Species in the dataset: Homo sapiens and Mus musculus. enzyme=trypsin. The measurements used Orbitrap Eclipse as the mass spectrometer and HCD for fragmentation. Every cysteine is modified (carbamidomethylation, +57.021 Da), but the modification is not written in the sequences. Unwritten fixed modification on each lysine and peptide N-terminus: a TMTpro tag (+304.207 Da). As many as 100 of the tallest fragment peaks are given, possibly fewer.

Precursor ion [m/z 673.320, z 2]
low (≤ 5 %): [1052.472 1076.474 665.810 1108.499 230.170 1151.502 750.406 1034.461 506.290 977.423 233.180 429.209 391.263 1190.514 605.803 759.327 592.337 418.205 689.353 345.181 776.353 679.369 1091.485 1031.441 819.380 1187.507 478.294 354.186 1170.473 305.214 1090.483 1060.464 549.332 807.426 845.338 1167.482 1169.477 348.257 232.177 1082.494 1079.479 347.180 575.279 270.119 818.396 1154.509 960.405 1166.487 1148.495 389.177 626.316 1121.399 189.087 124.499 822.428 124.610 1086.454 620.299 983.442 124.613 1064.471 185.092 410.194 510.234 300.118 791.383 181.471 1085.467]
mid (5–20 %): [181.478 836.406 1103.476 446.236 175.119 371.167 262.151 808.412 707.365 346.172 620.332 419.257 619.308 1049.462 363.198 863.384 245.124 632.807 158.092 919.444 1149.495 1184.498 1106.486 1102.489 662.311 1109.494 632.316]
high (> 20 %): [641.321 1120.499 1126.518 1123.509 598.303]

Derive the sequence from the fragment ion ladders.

The precursor's neutral mass is 1344.625 Da, given m/z 673.320 and charge 2+.

y ions: C-terminus first, starting mass water plus a proton (19.018):
y1 175.119: +156.101 = R
y2 262.151: +87.032 = S
y3 363.198: +101.047 = T
y4 510.234: +147.036 = M(+15.99)
MH+ exceeds the last y ion by 835.40, corresponding to an unassigned stretch

b series, reading in from the N-terminus, initial value a proton (1.007):
b1 419.257: +418.250 = N with the terminal +304.21
b2 506.290: +87.033 = S
b3 620.332: +114.042 = N
b4 707.365: +87.033 = S
b5 836.406: +129.041 = E
b6 983.442: +147.036 = M(+15.99)
Remaining mass between the last b ion and MH+ - H2O: 344.18 = an unassigned stretch

For the matched peptide, NSNSEM[+15.9949]TSR, the calculated mass is 1344.626 Da.

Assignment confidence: firm
Peak labels:
* 158.092 = y_1-NH3
* 175.119 = y_1
* 245.124 = y_2-NH3
* 262.151 = y_2
* 305.214 = cleaved tag
* 346.172 = y_3-NH3
* 363.198 = y_3
* 391.263 = a_1
* 419.257 = b_1
* 446.236 = y_4-CH4SO
* 478.294 = a_2
* 506.290 = b_2
* 510.234 = y_4
* 575.279 = y_5-CH4SO
* 592.337 = a_3
* 620.332 = b_3
* 641.321 = precursor-CH4SO^2+
* 662.311 = y_6-CH4SO
* 679.369 = a_4
* 689.353 = b_4-H2O
* 707.365 = b_4
* 776.353 = y_7-CH4SO
* 808.412 = a_5
* 818.396 = b_5-H2O
* 819.380 = b_5-NH3
* 836.406 = b_5
* 863.384 = y_8-CH4SO
* 919.444 = b_6-CH4SO
* 983.442 = b_6